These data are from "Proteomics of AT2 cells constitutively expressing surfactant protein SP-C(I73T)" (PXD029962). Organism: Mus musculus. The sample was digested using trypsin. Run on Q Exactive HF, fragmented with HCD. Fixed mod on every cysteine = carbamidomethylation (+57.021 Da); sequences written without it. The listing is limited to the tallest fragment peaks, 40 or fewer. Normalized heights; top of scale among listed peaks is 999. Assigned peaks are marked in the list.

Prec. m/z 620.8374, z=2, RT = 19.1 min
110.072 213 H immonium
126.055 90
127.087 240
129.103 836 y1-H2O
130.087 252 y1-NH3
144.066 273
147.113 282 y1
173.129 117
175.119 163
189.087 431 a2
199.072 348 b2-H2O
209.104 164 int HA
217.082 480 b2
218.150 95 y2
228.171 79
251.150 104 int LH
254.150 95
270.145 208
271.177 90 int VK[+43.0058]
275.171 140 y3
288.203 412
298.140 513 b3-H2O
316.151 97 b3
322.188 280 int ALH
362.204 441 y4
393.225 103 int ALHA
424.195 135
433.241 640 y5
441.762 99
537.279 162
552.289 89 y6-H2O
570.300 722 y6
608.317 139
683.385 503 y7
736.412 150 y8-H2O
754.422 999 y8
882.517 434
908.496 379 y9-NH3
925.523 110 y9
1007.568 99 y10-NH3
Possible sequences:
  DTVK[+43.0058]ALHASGAK (probable, 90%)
Bond coverage: 10 of 11 | Stretches of unproven order: D1-T2